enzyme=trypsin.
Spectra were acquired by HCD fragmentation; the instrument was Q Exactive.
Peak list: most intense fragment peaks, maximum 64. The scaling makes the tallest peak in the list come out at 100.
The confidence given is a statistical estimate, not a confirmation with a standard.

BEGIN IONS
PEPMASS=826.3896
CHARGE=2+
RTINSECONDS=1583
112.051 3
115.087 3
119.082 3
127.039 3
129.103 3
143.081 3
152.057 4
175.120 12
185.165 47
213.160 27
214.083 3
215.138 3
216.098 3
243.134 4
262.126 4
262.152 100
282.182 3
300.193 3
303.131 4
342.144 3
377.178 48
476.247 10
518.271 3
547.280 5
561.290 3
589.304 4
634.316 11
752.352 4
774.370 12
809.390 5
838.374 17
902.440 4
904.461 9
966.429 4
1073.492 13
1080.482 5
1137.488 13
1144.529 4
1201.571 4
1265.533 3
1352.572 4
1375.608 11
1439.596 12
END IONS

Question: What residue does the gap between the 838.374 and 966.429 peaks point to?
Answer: Peak-to-peak difference 128.055; matches glutamine (Q), residue mass 128.059.

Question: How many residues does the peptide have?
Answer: A total of 17 residues.

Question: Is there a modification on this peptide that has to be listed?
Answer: Yes, specifically oxidation on M11 and deamidation on N15.

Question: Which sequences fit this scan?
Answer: IVSSGAGNQGM[Oxidation]SAVN[Deamidated]SR
Estimated confidence: 99%

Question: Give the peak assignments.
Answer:
175.120: y1
185.165: a2
213.160: b2
216.098: internal SGA
262.152: y2
282.182: b3-H2O
300.193: b3
303.131: internal SSGA
377.178: y3
476.247: y4
547.280: y5
634.316: y6
774.370: y8-CH4SO
838.374: y8
966.429: y9
1073.492: y11-CH4SO
1080.482: y10
1137.488: y11
1144.529: y12-CH4SO
1265.533: y13
1352.572: y14
1439.596: y15

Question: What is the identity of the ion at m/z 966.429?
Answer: You are looking at y9 at m/z 966.429, which corresponds to the last 9 residues (QGMSAVNSR), charge 1+.

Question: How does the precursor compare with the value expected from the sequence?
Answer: Since the calculated m/z is 826.3889, the error works out to +0.9 ppm.